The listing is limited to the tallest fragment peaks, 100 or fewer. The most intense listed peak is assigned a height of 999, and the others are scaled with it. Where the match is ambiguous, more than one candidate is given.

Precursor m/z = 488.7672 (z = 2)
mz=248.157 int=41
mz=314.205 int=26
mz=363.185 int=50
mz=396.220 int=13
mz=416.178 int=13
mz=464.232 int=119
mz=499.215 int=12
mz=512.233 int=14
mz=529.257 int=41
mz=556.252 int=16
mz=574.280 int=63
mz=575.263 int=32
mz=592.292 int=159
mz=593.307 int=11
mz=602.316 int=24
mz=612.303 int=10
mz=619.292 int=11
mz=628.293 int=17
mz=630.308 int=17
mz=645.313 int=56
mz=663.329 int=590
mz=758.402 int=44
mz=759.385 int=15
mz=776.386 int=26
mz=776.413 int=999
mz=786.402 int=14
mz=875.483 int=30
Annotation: y2+ (248.157); y3+ (363.185); y4+ (464.232); y5+ (592.292); y6+ (663.329); y7+ (776.413); y8+ (875.483); b3+ (314.205); y5-H2O+ (574.280); y5-NH3+ (575.263); y6-H2O+ (645.313); y7-H2O+ (758.402); y7-NH3+ (759.385); int AQTD (416.178)
Call: TVIAQTDTK [firm, 99%]
Mods: none
Formula: C41H73N11O16
Theoretical neutral mass: 975.5237 Da
Backbone bonds with an ion: 7 of 8
Observed mass: 975.520 Da

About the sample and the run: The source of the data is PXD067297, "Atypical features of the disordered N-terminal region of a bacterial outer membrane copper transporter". The origin of the sample is Caulobacter vibrioides NA1000. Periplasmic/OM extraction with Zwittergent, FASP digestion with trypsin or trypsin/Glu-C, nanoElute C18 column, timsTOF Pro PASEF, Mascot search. Sample conditions: strain: NA1000; medium: PYE. Digestion protease: trypsin. Acquired on timsTOF Pro.